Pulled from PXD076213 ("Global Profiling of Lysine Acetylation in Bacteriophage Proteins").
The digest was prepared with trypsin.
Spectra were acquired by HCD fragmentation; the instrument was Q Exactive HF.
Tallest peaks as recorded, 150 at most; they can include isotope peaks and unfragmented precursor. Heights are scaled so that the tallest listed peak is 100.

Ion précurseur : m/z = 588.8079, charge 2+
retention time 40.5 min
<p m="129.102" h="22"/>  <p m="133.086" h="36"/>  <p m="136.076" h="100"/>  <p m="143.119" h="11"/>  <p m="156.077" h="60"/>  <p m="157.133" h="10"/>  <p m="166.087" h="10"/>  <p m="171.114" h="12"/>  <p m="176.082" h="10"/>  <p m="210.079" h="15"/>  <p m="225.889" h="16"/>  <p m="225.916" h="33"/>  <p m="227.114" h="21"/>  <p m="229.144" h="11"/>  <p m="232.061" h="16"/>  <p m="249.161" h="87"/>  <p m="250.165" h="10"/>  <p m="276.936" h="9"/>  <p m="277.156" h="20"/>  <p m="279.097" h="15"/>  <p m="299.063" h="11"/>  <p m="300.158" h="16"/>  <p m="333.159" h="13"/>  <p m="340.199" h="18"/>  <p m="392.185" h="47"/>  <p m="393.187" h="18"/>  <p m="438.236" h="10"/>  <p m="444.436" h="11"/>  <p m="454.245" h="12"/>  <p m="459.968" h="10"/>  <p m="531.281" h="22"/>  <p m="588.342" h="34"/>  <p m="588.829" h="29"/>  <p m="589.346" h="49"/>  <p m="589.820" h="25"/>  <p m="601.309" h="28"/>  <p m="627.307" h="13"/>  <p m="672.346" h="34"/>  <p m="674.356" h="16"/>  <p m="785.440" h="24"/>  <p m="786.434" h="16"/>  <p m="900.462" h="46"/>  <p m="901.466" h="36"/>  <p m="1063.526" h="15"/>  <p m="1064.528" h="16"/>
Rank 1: IYDLAFNLAH (99%)
Mods: none | Chemical formula: C56H81N13O15 | Monoisotopic mass: 1175.5975 Da | Cleavages seen: 9 of 9 | Precursor neutral mass: 1175.601 Da | Termini: one end was not made by the enzyme | Order taken from the database: none
Peak identities:
m/z 136.076: immonium Y
m/z 156.077: y1
m/z 227.114: y2
m/z 249.161: a2
m/z 250.165: a2 13C
m/z 277.156: b2
m/z 279.097: int(YD)
m/z 300.158: int(DLA)
m/z 333.159: int(AFN)
m/z 340.199: y3
m/z 392.185: b3
m/z 393.187: b3 13C
m/z 454.245: y4
m/z 601.309: y5
m/z 672.346: y6
m/z 785.440: y7
m/z 900.462: y8
m/z 901.466: y8 13C
m/z 1063.526: y9
m/z 1064.528: y9 13C